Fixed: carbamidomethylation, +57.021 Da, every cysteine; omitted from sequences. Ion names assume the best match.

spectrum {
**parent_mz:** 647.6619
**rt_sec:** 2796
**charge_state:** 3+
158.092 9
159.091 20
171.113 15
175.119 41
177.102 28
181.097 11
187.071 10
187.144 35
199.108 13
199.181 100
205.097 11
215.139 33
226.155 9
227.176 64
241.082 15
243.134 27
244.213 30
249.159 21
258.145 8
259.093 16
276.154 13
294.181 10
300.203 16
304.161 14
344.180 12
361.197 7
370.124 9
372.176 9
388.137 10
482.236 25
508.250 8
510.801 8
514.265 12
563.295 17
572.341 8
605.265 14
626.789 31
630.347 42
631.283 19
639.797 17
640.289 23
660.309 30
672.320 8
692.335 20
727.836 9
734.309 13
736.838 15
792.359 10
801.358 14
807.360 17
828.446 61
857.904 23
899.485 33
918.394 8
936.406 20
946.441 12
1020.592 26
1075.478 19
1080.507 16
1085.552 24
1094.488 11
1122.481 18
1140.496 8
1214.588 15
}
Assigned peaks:
276.154 y2+
630.347 y5+
828.446 y7+
899.485 y8+
1085.552 y10+
1214.588 y11+
672.320 y12++
736.838 y13++
801.358 y14++
857.904 y15++
227.176 b2+
258.145 y2-H2O+
727.836 y13-H2O++
792.359 y14-H2O++
199.181 a2+
370.124 EEE-H2O internal
372.176 LEE internal
388.137 EEE internal
Proposed sequence: ILLEEEEGEAPTPKEEK [confident, 99%]
Modified residues: none
Calculated mass: 1939.9626 Da
Error: +0.6 ppm
Bond coverage: 10 of 16
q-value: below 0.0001
Observed mass: 1939.964 Da
Residues whose order the peaks leave open: G8-E9, P11-T12, P13-E15, E16-K17

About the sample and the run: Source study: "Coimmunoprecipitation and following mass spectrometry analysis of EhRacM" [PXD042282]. organism=Entamoeba histolytica HM-1:IMSS. Sample details: strain: HM-1:IMSS; material: trophozoites; genotype: HA-EhRacM overexpression; treatment: DSP crosslinking; medium: BIS medium; extract: anti-HA co-immunoprecipitation eluate. The proteins underwent trypsin digestion. The peptides were measured on Orbitrap Fusion Lumos.